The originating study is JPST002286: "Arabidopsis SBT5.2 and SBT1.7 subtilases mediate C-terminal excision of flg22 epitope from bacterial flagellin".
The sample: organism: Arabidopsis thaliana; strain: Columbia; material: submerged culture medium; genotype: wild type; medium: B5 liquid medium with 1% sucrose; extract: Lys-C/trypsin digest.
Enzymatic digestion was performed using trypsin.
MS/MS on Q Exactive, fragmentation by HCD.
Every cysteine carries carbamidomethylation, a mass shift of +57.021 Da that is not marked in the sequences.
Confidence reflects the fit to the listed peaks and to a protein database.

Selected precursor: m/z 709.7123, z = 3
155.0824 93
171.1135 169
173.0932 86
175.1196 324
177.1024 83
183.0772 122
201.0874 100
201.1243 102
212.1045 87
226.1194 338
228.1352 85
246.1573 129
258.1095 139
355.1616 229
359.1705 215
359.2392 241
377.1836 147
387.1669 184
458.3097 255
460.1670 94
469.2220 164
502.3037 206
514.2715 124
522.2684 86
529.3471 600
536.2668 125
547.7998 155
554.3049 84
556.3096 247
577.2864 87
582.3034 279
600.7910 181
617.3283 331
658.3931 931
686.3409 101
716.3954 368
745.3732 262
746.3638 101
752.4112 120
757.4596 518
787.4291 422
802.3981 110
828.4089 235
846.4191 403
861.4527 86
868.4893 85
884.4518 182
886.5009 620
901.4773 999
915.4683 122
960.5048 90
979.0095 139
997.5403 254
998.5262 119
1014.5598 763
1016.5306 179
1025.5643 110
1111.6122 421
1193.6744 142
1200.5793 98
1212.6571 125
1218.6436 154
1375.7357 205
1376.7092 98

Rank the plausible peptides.
VAPAYHLYTPQEVEAVIAR
Confidence in the match: high, 99%
Close rivals: nothing close

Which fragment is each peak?
b2 171.1135, EA-CO internal 173.0932, y1 175.1196, EA-H2O internal 183.0772, EA internal 201.0874, PQ internal 226.1194, y2 246.1573, QE internal 258.1095, PQE internal 355.1616, y3 359.2392, y4 458.3097, PAYH internal 469.2220, y5 529.3471, y10-NH3++ 547.7998, y10++ 556.3096, PAYHL internal 582.3034, y6 658.3931, PAYHLY internal 745.3732, b7 752.4112, y7 757.4596, y8-H2O 868.4893, y8 886.5009, b8 915.4683, y17++ 979.0095, y9-NH3 997.5403, y9 1014.5598, b9 1016.5306, y10 1111.6122, y11 1212.6571, y12 1375.7357

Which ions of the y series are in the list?
y1, y2, y3, y4, y5, y6, y7, y8, y9, y10, y11, y12 and y17.

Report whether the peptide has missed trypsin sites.
No missed sites.

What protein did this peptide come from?
Proteasome subunit alpha type-5-A (PAE1, O81149, Arabidopsis thaliana), residues 218 to 236 (other genes whose proteins hold it: 1).

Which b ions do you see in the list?
b2, b7, b8 and b9.